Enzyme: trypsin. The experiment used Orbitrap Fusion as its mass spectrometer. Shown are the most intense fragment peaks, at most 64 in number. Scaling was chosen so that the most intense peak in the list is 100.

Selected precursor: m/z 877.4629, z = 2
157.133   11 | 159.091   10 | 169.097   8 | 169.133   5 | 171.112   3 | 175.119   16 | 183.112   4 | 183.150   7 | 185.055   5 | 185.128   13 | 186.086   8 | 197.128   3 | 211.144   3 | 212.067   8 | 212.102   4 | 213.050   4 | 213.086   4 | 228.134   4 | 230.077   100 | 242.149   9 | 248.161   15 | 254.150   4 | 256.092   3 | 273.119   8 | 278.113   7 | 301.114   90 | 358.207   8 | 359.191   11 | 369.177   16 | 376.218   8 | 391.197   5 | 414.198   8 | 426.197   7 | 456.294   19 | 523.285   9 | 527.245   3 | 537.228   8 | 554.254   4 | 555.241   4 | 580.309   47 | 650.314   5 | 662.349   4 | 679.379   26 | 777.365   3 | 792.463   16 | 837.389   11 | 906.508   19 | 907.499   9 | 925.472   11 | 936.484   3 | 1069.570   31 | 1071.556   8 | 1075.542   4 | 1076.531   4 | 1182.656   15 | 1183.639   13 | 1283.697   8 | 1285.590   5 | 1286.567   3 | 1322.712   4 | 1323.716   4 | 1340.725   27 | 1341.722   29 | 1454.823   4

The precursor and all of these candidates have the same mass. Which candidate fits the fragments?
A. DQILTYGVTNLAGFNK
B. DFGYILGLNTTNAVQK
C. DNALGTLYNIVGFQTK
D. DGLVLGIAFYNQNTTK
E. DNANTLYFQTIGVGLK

Answer: C
Matching b and y ions: 0 for A, 1 for B, 15 for C, 1 for D and 2 for E.

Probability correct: 0.99
Fragment assignments:
b(2)	230.077
b(3)	301.114
y(5)	580.309
y(9)	1069.570
y(12) isotope	1341.722
y(12)	1340.725
y(6)	679.379
y(8)	906.508
y(7)	792.463
y(10)	1182.656
y(2)	248.161
internal AL	185.128
y(3)-NH3	359.191
internal AL-CO	157.133
internal ALG	242.149
y(4)	523.285
internal NA	186.086
y(11)	1283.697
b(4)	414.198
y(3)	376.218
a(3)	273.119
b(2)-H2O	212.067
y(3)-H2O	358.207
internal YN	278.113
internal LYN	391.197
b(10)	1075.542
y(6)-NH3	662.349
b(2)-NH3	213.050
y(12)-H2O isotope	1323.716
b(6)-NH3	555.241
y(12)-H2O	1322.712
internal NI	228.134
b(6)-H2O	554.254
internal LG	171.112